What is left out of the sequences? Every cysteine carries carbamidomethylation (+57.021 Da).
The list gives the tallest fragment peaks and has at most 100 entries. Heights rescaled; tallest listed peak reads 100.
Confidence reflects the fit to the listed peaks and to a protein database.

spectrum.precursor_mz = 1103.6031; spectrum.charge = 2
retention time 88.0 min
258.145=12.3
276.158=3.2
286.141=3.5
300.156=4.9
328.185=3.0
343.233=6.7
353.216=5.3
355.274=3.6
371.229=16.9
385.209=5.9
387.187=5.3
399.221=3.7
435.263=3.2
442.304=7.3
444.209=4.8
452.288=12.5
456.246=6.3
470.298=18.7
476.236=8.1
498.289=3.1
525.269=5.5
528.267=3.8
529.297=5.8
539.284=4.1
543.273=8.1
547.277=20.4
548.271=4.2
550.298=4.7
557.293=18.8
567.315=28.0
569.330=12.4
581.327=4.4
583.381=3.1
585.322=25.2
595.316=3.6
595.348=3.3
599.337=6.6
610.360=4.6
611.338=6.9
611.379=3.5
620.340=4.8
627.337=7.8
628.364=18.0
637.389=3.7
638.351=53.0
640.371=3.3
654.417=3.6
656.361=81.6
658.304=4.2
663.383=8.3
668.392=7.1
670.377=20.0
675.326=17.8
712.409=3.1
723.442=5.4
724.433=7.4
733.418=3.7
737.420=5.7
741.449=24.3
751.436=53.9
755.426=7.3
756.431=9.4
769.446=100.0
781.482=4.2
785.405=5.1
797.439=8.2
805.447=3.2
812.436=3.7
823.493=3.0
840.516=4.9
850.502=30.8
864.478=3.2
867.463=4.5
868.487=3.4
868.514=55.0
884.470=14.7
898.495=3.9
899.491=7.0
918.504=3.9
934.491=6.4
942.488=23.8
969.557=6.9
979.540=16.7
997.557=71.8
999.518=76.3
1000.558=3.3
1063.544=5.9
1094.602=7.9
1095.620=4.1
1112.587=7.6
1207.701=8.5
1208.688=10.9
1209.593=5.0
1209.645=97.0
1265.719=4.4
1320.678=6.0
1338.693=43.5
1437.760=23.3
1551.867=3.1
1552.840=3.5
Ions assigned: no ion series assigned
Interpretation: not identified
Measured neutral mass: 2205.192 Da

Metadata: The sample was sourced from Adineta vaga. Sample details: material: whole animal soluble protein extract. Proteolytic enzyme: trypsin. The instrument was timsTOF Pro.